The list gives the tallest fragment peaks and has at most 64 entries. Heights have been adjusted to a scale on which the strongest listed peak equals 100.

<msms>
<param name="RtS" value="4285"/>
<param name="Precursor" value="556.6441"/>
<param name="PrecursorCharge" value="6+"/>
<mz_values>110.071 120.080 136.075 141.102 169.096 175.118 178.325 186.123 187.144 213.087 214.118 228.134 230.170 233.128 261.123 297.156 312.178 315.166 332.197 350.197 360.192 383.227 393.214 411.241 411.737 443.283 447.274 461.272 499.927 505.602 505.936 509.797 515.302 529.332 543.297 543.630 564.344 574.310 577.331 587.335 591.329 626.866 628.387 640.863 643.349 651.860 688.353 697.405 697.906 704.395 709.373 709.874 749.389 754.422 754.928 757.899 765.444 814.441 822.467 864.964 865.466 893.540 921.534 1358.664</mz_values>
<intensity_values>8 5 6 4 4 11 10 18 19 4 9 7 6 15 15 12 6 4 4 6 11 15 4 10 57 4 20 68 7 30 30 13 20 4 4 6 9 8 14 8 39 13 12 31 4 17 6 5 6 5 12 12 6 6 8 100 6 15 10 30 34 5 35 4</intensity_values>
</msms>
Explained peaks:
- 175.118: y1 +R
- 312.178: y2 +H
- 574.310: y4 +YV
- 688.353: y5 +N
- 587.335: y7++ +K[+229.1629]Q
- 651.860: y8++ +E
- 709.373: y9++ +D
- 757.899: y10++ +P
- 505.602: y10+++
- 814.441: y11++ +L
- 543.297: y11+++
- 864.964: y12++ +T
- 515.302: b3 +[+229.1629]-GID
- 628.387: b4 +I
- 765.444: b5 +H
- 383.227: b5++
- 822.467: b6 +G
- 411.737: b6++
- 921.534: b7 +V
- 461.272: b7++
- 509.797: b8++ +P
- 591.329: b9++ +Y
- 640.863: b10++ +V
- 697.405: b11++ +I
- 754.422: b12++ +N
- 643.349: y8-NH3++
- 749.389: y10-NH3++
- 893.540: a7
- 186.123: internal NV-CO
- 213.087: internal PD
- 214.118: internal NV
- 228.134: internal IN
- 233.128: internal PY-CO
- 261.123: internal PY
- 297.156: internal NVT-H2O
- 315.166: internal NVT
- 360.192: internal VPY
- 110.071: H immonium
- 136.075: Y immonium
- 230.170: whole tag
- 505.936: y10+++ M+1
- 543.630: y11+++ M+1
- 697.906: b11++ M+1
- 709.874: y9++ M+1
- 754.928: b12++ M+1
- 865.466: y12++ M+1
Ranked matches:
1. [+229.1629]-GIDIHGVPYVINVTLPDEK[+229.1629]QNYVHR | 0.99
PTMs: a TMT 6/10/11-plex tag on the N-terminus and a TMT 6/10/11-plex tag on K19
Monoisotopic mass: 3333.8239 Da
Mass error: -0.9 ppm
Explained intensity: 85%
Bonds covered: 20 of 24
Precursor neutral mass: 3333.821 Da

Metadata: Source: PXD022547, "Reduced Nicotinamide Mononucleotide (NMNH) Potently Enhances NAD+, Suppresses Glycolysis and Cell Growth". Sample: Homo sapiens. The sample: material: cultured cells. Enzyme: trypsin. Instrument: Orbitrap Fusion Lumos, HCD.